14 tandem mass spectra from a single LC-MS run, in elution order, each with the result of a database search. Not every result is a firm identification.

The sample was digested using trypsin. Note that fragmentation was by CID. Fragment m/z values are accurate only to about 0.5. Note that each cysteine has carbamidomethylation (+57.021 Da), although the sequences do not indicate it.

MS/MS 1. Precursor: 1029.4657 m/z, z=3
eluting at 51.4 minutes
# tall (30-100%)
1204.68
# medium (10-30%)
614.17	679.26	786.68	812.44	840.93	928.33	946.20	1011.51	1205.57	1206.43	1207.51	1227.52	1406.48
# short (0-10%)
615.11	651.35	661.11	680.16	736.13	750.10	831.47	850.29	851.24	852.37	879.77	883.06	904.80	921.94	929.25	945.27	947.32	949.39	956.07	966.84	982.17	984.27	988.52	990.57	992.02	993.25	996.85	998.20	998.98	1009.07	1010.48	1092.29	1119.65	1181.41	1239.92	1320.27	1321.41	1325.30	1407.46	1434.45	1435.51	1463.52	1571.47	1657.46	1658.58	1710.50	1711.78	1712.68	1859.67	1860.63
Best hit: GLP(+15.99)GPP(+15.99)GAP(+15.99)GPQGFQGPP(+15.99)GEP(+15.99)GEPGGSGPMGP(+15.99)R (confidence 20%); alternatively GLP(+15.99)GPP(+15.99)GAP(+15.99)GPQGFQGP(+15.99)PGEP(+15.99)GEP(+15.99)GGSGPMGPR (confidence 10%); alternatively GLP(+15.99)GPP(+15.99)GAP(+15.99)GPQGFQGP(+15.99)PGEP(+15.99)GEPGGSGPM(+15.99)GPR (confidence 5%)
The fragments leave the site open.
Fragment annotation for the leading candidate:
* 928.33 = y10
* 1227.52 = y13 +P(+15.99)GE
* 614.17 = y13^2+
* 812.44 = y17^2+
* 840.93 = y18^2+ +G
* 904.80 = y19^2+ +Q
* 1204.68 = y25^2+
* 1239.92 = y26^2+ +A
* 679.26 = b8
* 946.20 = b11 +P(+15.99)GP
* 1406.48 = b15
* 1463.52 = b16 +G
* 1859.67 = b20
* 661.11 = b8-H2O
* 1712.68 = b19-H2O
* 680.16 = b8 M+1
* 929.25 = y10 M+1
* 947.32 = b11 M+1
* 1407.46 = b15 M+1
* 1860.63 = b20 M+1

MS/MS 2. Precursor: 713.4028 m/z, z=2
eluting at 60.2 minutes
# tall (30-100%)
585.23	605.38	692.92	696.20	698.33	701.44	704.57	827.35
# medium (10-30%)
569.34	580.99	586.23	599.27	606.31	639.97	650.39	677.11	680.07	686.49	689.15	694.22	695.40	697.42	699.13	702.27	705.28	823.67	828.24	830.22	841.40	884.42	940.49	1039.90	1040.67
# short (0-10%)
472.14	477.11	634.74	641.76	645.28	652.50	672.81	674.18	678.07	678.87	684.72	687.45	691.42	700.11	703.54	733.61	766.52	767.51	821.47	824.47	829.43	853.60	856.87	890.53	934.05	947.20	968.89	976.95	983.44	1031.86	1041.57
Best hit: SEPATLLQ(+0.98)PVTIR (confidence 75%)
Fragment annotation:
* 585.23 = y5
* 827.35 = y7 +LQ(+0.98)
* 940.49 = y8 +L
* 605.38 = y11^2+ +PAT
* 599.27 = b6
* 841.40 = b8 +LQ(+0.98)
* 694.22 = b7-H2O
* 704.57 = precursor-H2O^2+
* 586.23 = y5 M+1
* 828.24 = y7 M+1

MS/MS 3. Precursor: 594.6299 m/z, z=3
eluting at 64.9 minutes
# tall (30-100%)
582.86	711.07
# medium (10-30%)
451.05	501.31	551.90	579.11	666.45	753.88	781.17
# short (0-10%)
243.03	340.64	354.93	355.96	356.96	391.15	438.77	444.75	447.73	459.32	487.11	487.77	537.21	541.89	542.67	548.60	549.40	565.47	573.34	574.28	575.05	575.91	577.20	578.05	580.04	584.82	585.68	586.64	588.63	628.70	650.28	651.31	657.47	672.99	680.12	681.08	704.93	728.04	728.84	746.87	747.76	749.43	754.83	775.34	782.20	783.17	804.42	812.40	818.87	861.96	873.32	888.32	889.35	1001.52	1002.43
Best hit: KQFLEELLTTQ(+0.98)CDR (confidence 85%)
Modifications: deamidation on Q11
Theoretical neutral mass: 1780.8666 Da
Precursor mass error: +0.7 ppm
Explained intensity: 28%
Fragment annotation:
* 579.11 = y4
* 680.12 = y5 +T
* 781.17 = y6 +T
* 447.73 = y7^2+ +L
* 775.34 = b6
* 888.32 = b7 +L
* 1001.52 = b8 +L
* 501.31 = b8^2+
* 551.90 = b9^2+ +T
* 666.45 = b11^2+ +TQ(+0.98)
* 746.87 = b12^2+ +C
* 588.63 = precursor-H2O^3+
* 580.04 = y4 M+1
* 681.08 = y5 M+1
* 782.20 = y6 M+1
* 889.35 = b7 M+1
* 1002.43 = b8 M+1

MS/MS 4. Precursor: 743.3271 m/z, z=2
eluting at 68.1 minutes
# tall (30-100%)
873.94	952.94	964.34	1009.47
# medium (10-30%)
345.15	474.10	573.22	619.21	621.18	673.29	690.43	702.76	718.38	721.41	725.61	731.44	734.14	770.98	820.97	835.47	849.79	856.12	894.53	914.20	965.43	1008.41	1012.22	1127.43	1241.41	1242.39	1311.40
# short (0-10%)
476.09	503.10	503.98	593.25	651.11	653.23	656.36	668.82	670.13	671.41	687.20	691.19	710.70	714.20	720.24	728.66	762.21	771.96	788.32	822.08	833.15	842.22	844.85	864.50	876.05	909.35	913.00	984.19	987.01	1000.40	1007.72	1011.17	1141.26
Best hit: DQ(+0.98)GGYEDFVEGLR (confidence 95%)
Modifications: deamidation on Q2
Theoretical neutral mass: 1484.6420 Da
Precursor mass error: -1.6 ppm
Explained intensity: 26%
Fragment annotation:
* 345.15 = y3 +GLR
* 474.10 = y4 +E
* 573.22 = y5 +V
* 720.24 = y6 +F
* 835.47 = y7 +D
* 964.34 = y8 +E
* 1127.43 = y9 +Y
* 1241.41 = y11 +GG
* 621.18 = y11^2+
* 651.11 = b6
* 1012.22 = b9 +DFV
* 1141.26 = b10 +E
* 1311.40 = b12 +GL
* 503.98 = b5-H2O
* 734.14 = precursor-H2O^2+
* 965.43 = y8 M+1
* 1242.39 = y11 M+1

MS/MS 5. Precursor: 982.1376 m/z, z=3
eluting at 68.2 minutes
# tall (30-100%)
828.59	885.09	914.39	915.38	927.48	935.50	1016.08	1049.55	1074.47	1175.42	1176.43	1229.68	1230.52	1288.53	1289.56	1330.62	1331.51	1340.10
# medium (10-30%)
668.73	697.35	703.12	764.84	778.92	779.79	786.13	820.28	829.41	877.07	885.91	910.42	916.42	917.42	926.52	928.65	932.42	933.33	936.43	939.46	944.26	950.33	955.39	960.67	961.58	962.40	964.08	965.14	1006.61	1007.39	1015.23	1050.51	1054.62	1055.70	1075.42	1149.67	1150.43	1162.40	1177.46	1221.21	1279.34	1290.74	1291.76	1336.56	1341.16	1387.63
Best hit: AGHPFM(+15.99)WN(+0.98)QHLGYVLTCPSNLGTGLR as its M+1 isotope (confidence 70%); alternatively AGHPFM(+15.99)WNEHLGYVLTCPSNLGTGLR as its M+1 isotope (confidence 10%)
Fragment annotation for the leading candidate:
* 914.39 = y9
* 1074.47 = y10 +C
* 1175.42 = y11 +T
* 1288.53 = y12 +L
* 1387.63 = y13 +V
* 1340.10 = y23^2+
* 1336.56 = b11
* 668.73 = b11^2+
* 697.35 = b12^2+ +G
* 778.92 = b13^2+ +Y
* 828.59 = b14^2+ +V
* 885.09 = b15^2+ +L
* 935.50 = b16^2+ +T
* 1221.21 = b21^2+
* 915.38 = y9 M+1
* 1075.42 = y10 M+1
* 1176.43 = y11 M+1
* 1289.56 = y12 M+1

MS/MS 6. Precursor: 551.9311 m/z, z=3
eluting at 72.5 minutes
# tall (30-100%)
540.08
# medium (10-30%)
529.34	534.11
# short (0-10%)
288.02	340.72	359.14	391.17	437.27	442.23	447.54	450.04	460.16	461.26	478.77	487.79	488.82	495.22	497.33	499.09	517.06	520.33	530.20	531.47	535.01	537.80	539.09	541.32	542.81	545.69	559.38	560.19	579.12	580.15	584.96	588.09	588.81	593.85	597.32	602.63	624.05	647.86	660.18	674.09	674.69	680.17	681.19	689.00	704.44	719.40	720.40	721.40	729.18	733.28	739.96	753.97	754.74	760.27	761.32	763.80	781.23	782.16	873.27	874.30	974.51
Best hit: QFLEELLTTQ(+0.98)CDR (confidence 98%)
Modifications: deamidation on Q10
Theoretical neutral mass: 1652.7716 Da
Precursor mass error: -0.1 ppm
Explained intensity: 25%
Fragment annotation:
* 450.04 = y3 +CDR
* 579.12 = y4 +Q(+0.98)
* 680.17 = y5 +T
* 781.23 = y6 +T
* 391.17 = y6^2+
* 447.54 = y7^2+ +L
* 760.27 = b6
* 437.27 = b7^2+ +L
* 487.79 = b8^2+ +T
* 529.34 = b9-H2O^2+
* 545.69 = precursor-H2O^3+
* 580.15 = y4 M+1
* 681.19 = y5 M+1
* 761.32 = b6 M+1
* 782.16 = y6 M+1

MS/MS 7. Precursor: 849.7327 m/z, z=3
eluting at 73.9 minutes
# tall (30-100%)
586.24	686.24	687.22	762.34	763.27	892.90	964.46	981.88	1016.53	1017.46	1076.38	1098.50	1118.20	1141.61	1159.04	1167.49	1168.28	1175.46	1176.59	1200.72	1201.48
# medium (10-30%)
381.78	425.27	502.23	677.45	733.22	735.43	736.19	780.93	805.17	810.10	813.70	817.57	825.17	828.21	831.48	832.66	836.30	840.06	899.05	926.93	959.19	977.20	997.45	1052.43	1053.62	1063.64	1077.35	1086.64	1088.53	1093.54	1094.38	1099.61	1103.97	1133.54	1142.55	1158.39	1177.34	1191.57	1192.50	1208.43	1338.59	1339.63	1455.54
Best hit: LVEYDIDEVVYDEDSPYQNIK as its M+1 isotope (confidence 90%)
Modifications: none
Theoretical neutral mass: 2545.1748 Da
Explained intensity: 38%
Fragment annotation:
* 502.23 = y4
* 762.34 = y6 +PY
* 381.78 = y6^2+
* 964.46 = y8 +DS
* 1093.54 = y9 +E
* 1208.43 = y10 +D
* 686.24 = y11^2+ +Y
* 736.19 = y12^2+ +V
* 1167.49 = y19^2+
* 733.22 = b6
* 977.20 = b8 +DE
* 1076.38 = b9 +V
* 1175.46 = b10 +V
* 1338.59 = b11 +Y
* 892.90 = b15^2+
* 1200.72 = b20^2+
* 677.45 = y11-H2O^2+
* 1191.57 = b20-H2O^2+ or y10-NH3
* 1077.35 = b9 M+1
* 1176.59 = b10 M+1
* 1339.63 = b11 M+1

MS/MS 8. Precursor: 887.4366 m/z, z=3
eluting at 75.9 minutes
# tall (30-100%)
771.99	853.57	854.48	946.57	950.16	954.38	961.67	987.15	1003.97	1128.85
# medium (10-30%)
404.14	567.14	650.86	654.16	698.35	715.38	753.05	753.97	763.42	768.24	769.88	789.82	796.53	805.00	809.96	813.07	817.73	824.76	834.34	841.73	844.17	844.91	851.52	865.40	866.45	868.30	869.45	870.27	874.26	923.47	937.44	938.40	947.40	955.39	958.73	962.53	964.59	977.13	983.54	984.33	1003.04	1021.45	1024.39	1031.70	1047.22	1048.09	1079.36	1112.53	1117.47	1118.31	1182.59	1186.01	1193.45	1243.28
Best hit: GIIQHAPNLENIELYWNSYNN(+0.98)R as its M+1 isotope (confidence 85%)
Modifications: deamidation on N21
Theoretical neutral mass: 2658.2827 Da
Explained intensity: 40%
Fragment annotation:
* 404.14 = y3 +NN(+0.98)R
* 567.14 = y4 +Y
* 654.16 = y5 +S
* 768.24 = y6 +N
* 954.38 = y7 +W
* 1117.47 = y8 +Y
* 868.30 = y21^3+
* 650.86 = b12^2+
* 715.38 = b13^2+ +E
* 771.99 = b14^2+ +L
* 853.57 = b15^2+ +Y
* 946.57 = b16^2+ +W
* 1003.97 = b17^2+ +N
* 1128.85 = b19^2+ +SY
* 1243.28 = b21^2+ +NN(+0.98)
* 937.44 = y7-NH3 or b16-H2O^2+
* 1047.22 = b18^2+ or y17-H2O^2+
* 955.39 = y7 M+1
* 1118.31 = y8 M+1

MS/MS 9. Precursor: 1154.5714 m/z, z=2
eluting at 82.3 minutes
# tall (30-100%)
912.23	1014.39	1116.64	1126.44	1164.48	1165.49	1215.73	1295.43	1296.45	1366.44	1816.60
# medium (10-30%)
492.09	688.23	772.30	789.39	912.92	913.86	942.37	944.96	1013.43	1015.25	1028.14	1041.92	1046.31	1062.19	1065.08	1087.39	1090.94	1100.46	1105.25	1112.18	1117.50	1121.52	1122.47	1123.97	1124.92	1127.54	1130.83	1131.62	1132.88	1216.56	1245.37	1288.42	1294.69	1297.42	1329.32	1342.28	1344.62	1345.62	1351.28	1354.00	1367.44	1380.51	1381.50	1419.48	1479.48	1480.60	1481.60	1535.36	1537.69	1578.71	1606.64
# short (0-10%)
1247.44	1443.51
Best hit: WVDTQ(+0.98)VVLAMPYDTPVPGYR (confidence 85%)
Modifications: deamidation on Q5
Theoretical neutral mass: 2307.1246 Da
Precursor mass error: +1.6 ppm
Explained intensity: 43%
Fragment annotation:
* 492.09 = y4
* 688.23 = y6 +PV
* 789.39 = y7 +T
* 1164.48 = y10 +PYD
* 1295.43 = y11 +M
* 1366.44 = y12 +A
* 1479.48 = y13 +L
* 1578.71 = y14 +V
* 942.37 = b8
* 1013.43 = b9 +A
* 1816.60 = b16
* 772.30 = y7-NH3
* 1126.44 = b10-H2O
* 1127.54 = b10-H2O M+1
* 1165.49 = y10 M+1
* 1296.45 = y11 M+1
* 1367.44 = y12 M+1
* 1480.60 = y13 M+1

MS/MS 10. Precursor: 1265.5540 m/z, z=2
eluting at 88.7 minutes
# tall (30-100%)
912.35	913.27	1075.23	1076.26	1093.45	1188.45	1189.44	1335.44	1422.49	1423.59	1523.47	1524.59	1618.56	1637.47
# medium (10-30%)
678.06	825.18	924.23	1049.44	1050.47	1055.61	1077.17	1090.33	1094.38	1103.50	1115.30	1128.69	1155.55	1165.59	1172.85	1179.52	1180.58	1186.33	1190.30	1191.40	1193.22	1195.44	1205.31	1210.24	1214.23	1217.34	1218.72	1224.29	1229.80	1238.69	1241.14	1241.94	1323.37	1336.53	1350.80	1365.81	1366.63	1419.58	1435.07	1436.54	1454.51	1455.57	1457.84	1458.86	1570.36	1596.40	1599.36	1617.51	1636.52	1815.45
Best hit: SLDDSCSQLTSFLYSFCQQSR as its M+1 isotope (confidence 85%)
Modifications: only the fixed ones
Theoretical neutral mass: 2528.0948 Da
Explained intensity: 50%
Fragment annotation:
* 825.18 = y6
* 912.35 = y7 +S
* 1075.23 = y8 +Y
* 1188.45 = y9 +L
* 1335.44 = y10 +F
* 1422.49 = y11 +S
* 1523.47 = y12 +T
* 1636.52 = y13 +L
* 1454.51 = b13
* 1617.51 = b14 +Y
* 1090.33 = b10-NH3
* 1323.37 = b12-H2O
* 1436.54 = b13-H2O
* 678.06 = b6 or y5
* 913.27 = y7 M+1
* 1076.26 = y8 M+1
* 1189.44 = y9 M+1
* 1336.53 = y10 M+1
* 1423.59 = y11 M+1
* 1455.57 = b13 M+1
* 1524.59 = y12 M+1

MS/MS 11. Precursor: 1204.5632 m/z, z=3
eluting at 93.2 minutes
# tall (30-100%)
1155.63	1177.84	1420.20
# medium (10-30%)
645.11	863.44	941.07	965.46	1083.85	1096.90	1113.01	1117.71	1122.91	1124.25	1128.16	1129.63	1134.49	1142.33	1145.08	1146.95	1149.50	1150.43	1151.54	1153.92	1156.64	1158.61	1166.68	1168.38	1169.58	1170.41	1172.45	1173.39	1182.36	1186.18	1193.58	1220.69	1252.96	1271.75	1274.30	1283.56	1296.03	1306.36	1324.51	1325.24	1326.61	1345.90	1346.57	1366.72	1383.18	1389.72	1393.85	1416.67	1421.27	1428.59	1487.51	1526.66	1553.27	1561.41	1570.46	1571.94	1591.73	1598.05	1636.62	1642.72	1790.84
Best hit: AGAEGSSNVFSM(+15.99)FDQTQIQEFKEAFTVIDQN(+0.98)R (confidence 25%); alternatively AGAEGSSNVFSM(+15.99)FDQTQIQEFKEAFTVIDQ(+0.98)NR (confidence 20%)
The fragments leave the site open.
Fragment annotation for the leading candidate:
* 1193.58 = y10
* 1155.63 = y19^2+
* 1346.57 = y22^2+ +SM(+15.99)F
* 1420.20 = y23^2+ +F
* 1570.46 = y26^2+ +SNV
* 1642.72 = y28^2+ +GS
* 1416.67 = b14
* 1283.56 = b13-H2O
* 1526.66 = b15-H2O or y25^2+
* 1598.05 = b29^2+ or y13

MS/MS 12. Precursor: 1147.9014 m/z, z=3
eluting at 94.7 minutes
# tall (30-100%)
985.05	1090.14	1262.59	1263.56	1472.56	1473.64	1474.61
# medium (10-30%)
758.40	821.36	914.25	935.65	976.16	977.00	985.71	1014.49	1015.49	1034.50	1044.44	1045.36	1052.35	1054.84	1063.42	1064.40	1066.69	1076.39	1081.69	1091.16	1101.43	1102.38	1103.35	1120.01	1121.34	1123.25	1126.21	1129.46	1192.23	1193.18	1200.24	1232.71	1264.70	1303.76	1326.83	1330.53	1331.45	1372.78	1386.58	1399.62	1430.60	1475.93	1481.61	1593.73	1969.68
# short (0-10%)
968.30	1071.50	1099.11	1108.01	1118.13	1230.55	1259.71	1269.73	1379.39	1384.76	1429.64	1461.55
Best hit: SNDKELEEVNLNNIQDIPIPVLSDLCEAMK as its M+1 isotope (confidence 25%)
Fragment annotation:
* 1066.69 = y9
* 1262.59 = y11 +PV
* 1472.56 = y13 +PI
* 1044.44 = b9
* 985.05 = b17^2+
* 1090.14 = b19^2+ +PI
* 1481.61 = b13-H2O
* 976.16 = b17-H2O^2+
* 1045.36 = b9 M+1
* 1263.56 = y11 M+1
* 1473.64 = y13 M+1

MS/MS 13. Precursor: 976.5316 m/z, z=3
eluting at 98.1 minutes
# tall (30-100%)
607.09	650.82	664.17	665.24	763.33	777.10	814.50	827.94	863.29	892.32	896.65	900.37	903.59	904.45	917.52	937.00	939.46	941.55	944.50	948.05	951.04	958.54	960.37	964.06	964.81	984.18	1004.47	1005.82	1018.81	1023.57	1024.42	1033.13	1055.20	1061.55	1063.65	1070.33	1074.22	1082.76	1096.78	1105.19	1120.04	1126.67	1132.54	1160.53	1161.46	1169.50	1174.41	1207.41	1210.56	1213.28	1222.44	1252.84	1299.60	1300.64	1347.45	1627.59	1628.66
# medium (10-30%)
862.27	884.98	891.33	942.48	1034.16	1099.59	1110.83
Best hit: LQDVFNTVGADIIQLPQ(+0.98)IVVVGTQSSGK (confidence 45%); alternatively LQDVFNTVGADIIQLPQIVVVGTQSSGK as its M+1 isotope (confidence 20%); alternatively LQDVFNTVGADIIQ(+0.98)LPQIVVVGTQSSGK (confidence 10%)
Fragment annotation for the leading candidate:
* 607.09 = y6
* 664.17 = y7 +G
* 763.33 = y8 +V
* 862.27 = y9 +V
* 827.94 = y16^2+
* 884.98 = y17^2+ +I
* 917.52 = b8
* 1160.53 = b11 +GAD
* 814.50 = b15^2+
* 863.29 = b16^2+ +P
* 984.18 = b18^2+ +Q(+0.98)I
* 1132.54 = b21^2+ +VVV
* 1161.46 = b22^2+ +G
* 665.24 = y7 M+1

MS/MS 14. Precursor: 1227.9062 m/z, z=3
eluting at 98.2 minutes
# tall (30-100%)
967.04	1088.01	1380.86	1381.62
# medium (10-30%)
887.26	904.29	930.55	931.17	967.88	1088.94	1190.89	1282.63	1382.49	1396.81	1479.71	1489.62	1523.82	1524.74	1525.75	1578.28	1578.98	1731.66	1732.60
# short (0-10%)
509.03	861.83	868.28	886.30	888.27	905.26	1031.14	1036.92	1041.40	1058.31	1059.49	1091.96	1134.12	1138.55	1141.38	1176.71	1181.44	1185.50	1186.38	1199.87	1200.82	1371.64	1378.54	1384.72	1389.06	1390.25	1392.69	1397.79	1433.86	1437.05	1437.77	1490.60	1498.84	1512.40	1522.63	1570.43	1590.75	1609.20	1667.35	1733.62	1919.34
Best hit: SM(+15.99)IDNETLPVEFLGGQPLCMNQYYQILSSCR as its M+2 isotope (confidence 65%); alternatively SMIDNETLP(+15.99)VEFLGGQPLCMNQYYQILSSCR as its M+2 isotope (confidence 25%)
The fragments leave the site open.
Fragment annotation for the leading candidate:
* 861.83 = y13^2+
* 967.04 = y15^2+ +PL
* 1031.14 = y16^2+ +Q
* 1088.01 = y18^2+ +GG
* 1282.63 = y21^2+ +EFL
* 1380.86 = y23^2+ +PV
* 1437.05 = y24^2+ +L
* 1609.20 = y27^2+ +NET
* 1392.69 = b12
* 1371.64 = y23-H2O^2+